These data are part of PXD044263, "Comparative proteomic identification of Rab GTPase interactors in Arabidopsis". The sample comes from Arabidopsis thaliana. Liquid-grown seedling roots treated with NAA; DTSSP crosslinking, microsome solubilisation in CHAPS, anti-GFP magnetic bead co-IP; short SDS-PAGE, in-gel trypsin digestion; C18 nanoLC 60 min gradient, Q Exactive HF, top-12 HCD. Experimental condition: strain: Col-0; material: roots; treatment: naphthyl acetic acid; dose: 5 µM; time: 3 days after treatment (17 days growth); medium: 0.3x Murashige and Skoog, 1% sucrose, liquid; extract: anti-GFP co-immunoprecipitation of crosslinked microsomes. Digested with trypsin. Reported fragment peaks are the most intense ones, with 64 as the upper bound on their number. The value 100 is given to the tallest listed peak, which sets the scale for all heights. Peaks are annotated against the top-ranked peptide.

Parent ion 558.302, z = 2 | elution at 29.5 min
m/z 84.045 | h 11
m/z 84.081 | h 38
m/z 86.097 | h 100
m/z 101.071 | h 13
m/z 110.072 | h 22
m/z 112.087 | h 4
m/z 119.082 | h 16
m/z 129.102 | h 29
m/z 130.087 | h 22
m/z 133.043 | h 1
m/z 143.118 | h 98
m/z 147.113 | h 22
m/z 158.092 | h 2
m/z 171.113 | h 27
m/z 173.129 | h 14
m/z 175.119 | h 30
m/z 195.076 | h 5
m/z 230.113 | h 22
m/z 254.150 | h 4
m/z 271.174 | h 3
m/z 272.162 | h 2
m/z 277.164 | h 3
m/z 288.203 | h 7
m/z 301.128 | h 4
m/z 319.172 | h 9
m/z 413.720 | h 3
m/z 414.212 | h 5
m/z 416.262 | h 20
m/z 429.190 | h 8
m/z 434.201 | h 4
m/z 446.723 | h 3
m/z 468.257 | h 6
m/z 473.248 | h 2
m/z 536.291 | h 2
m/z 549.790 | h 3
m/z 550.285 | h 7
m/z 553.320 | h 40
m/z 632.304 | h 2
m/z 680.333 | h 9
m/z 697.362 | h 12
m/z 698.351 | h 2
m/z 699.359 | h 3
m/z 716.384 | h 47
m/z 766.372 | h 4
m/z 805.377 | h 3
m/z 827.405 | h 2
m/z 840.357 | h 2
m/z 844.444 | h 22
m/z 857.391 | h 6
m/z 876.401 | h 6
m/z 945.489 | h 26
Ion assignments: y1 (175.119); y2 (288.203); y3 (416.262); y4 (553.320); y4^2+ (277.164); y5 (716.384); y6 (844.444); y7 (945.489); y7^2+ (473.248); b2 (171.113); b3 (272.162); y1-17 (158.092); y2-17 (271.174); y4-17 (536.291); y5-17 (699.359); y6-17^2+ (414.212); b3-18 (254.150); a2 (143.118); precursor-17^2+ (549.790); internal TQ (230.113); internal YH (301.128); internal QYH (429.190); imm. Q-17 (84.045); imm. L/I (86.097); imm. Q (101.071); imm. H (110.072); imm. R-17 (112.087)
Candidate sequences:
- GITQYHQIR - secure
Elemental formula: C49H78N16O14; Calculated mass: 1114.5883 Da; Intensity explained: 70%; Bonds covered: 7 of 8; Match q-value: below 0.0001; Precursor neutral mass: 1114.589 Da